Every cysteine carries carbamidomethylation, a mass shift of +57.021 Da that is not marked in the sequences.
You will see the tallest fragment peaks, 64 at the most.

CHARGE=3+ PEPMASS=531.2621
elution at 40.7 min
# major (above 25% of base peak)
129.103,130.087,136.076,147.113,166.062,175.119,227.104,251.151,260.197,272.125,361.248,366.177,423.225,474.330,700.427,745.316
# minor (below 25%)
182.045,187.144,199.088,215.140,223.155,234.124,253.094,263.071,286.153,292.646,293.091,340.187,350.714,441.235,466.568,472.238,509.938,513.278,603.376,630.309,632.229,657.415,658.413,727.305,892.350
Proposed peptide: IHDYTDM(+15.99)PEITLK - secure
PTMs: oxidation on M7
Formula: C70H110N16O24S
Calculated monoisotopic mass: 1590.7600 Da
Matched intensity: 71%
Bonds covered: 9 of 12
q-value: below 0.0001
Neutral mass: 1590.764 Da
Peak assignments:
y1-H2O: 129.10
y1-NH3: 130.09
Imm-Y: 136.08
y1: 147.11
int IT-CO: 187.14
int IT: 215.14
a2: 223.16
int PE: 227.10
b2: 251.15
int HD: 253.09
y2: 260.20
int DM(+15.99): 263.07
int PEI: 340.19
y6²⁺: 350.71
y3: 361.25
b3: 366.18
int PEIT: 441.24
y4: 474.33
y5: 603.38
y6: 700.43
b6-H2O: 727.31
b6: 745.32
b7: 892.35

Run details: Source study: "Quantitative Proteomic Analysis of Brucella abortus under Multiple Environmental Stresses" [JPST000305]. The sample was sourced from Brucella abortus. Conditions of this sample: strain: 104-M; material: cells. Enzyme used for proteolysis: trypsin. Acquisition was done on Q Exactive.